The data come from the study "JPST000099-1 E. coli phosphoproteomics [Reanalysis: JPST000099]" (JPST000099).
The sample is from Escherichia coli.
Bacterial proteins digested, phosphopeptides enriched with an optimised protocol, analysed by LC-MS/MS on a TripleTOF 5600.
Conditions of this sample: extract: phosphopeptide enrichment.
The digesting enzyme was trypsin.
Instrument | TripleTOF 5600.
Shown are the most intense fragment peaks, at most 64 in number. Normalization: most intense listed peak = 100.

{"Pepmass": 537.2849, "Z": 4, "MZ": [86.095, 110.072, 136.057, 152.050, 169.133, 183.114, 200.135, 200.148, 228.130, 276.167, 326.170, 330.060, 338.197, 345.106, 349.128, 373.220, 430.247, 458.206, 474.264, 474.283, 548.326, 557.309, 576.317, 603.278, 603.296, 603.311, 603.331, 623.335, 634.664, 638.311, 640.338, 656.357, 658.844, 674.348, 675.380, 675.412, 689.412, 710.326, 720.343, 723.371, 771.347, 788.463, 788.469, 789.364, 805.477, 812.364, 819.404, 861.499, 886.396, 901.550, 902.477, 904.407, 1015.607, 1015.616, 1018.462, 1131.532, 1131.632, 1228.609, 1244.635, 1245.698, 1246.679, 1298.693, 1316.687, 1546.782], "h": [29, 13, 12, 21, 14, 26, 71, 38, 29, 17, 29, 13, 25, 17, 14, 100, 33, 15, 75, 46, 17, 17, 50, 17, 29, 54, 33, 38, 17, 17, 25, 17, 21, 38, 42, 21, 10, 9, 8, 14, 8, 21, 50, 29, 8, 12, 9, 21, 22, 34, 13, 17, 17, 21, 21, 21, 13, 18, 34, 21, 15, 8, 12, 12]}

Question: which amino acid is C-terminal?
The residue is arginine (R).

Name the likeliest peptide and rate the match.
NIPVELHVLLNDDAETPTR
How sure: 0.99

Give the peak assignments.
y(3) 373.220, y(4) 474.264, y(5) 603.311, internal PVELH 576.317, internal PVELHV 675.380, y(6) 674.348, y(11) 1244.635, imm L/I 86.095, y(7) 789.364, b(2) 228.130, internal PVE 326.170, y(17)³⁺ 640.338, y(8)-H2O 886.396, y(10) 1131.532, y(9) 1018.462, y(8) 904.407, y(2) 276.167, internal NDD 345.106, b(9) 1015.607, imm H 110.072, y(16)-H2O²⁺ 902.477

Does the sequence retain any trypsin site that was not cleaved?
None.

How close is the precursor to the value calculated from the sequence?
Calculation gives m/z 537.2839, hence an error of +1.8 ppm.